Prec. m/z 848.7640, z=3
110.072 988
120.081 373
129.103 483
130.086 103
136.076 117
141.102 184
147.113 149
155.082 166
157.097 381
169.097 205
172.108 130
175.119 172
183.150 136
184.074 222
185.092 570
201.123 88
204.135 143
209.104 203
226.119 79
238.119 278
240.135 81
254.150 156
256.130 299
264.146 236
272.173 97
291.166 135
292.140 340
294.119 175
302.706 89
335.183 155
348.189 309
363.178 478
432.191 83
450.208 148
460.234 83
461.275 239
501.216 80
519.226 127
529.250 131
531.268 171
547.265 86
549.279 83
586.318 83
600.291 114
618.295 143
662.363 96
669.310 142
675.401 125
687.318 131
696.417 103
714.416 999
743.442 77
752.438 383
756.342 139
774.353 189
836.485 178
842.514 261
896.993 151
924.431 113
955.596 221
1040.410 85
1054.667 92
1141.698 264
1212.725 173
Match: SPAPGHAS[Phospho]SPAPGHASVIKPGVLGSGK as its M+1 isotope (confidence 0.90)
Elemental formula: C108H176N33O36P
Matched intensity: 75%
Bond coverage: 18 of 26
Residues the ladder does not order: S1-P2, P4-H6, S8-S9, P10-A11, P12-G13, P20-V22
Peak identities: immonium H 110.07, y1-18 129.10, y1-17 130.09, PA-28 internal 141.10, y1 147.11, PG internal 155.08, a2 157.10, PA internal 169.10, b2 185.09, y2 204.14, HA internal 209.10, APG internal 226.12, b3-18 238.12, PGV internal 254.15, b3 256.13, y3 291.17, PGH internal 292.14, y4 348.19, APGH internal 363.18, PGHAS internal 450.21, PAPGH internal 460.23, y5 461.28, b6-18 529.25, PAPGHA internal 531.27, b6 547.27, PGHASV internal 549.28, b7-18 600.29, b7 618.30, y14^2+ 675.40, b8-98 687.32, y8 714.42, y16^2+ 752.44, b9-98 774.35, y18^2+ 836.49, y9 842.51, y10 955.60, y11 1054.67, y12 1141.70, y13 1212.73

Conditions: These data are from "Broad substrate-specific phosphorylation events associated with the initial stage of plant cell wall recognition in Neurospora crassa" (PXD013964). Sample from Neurospora crassa. Experimental condition: strain: FGSC 2489; genotype: wild type; medium: Vogel's salts, pre-grown on 2% sucrose; treatment: glucomannodextrins; dose: 2 mM; time: 2 minute; extract: IMAC phosphopeptide enrichment. Protease: trypsin. These spectra were measured on Q Exactive.